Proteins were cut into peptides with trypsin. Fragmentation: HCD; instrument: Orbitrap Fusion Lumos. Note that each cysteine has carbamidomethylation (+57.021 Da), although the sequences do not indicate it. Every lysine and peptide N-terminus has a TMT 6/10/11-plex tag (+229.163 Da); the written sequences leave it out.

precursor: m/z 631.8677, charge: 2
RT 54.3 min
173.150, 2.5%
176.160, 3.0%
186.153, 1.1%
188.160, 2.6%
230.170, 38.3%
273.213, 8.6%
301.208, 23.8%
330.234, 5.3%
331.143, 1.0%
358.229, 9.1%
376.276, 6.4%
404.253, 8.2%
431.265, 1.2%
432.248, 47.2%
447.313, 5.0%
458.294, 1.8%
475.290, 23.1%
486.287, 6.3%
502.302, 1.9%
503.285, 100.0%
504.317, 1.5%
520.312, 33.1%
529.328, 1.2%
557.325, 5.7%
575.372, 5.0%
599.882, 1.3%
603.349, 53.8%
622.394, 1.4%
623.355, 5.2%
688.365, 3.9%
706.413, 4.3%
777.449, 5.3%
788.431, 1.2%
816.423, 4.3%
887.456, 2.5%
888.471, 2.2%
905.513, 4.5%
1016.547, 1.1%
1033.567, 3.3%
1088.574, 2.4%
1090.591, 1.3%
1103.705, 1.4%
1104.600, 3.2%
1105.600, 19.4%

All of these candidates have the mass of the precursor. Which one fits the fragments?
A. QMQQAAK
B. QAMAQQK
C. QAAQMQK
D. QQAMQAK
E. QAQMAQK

Option D. For the b and y ions, the match counts are 6 for A, 5 for B, 5 for C, 12 for D and 9 for E.

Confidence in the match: secure, 99%
Fragment matches: 230.170 = whole tag, 330.234 = a1, 358.229 = b1, 376.276 = y1, 447.313 = y2, 458.294 = a2, 486.287 = b2, 529.328 = a3, 557.325 = b3, 575.372 = y3, 623.355 = prec-NH3++, 688.365 = b4, 706.413 = y4, 777.449 = y5, 788.431 = a5, 816.423 = b5, 887.456 = b6, 888.471 = b6 isotope, 905.513 = y6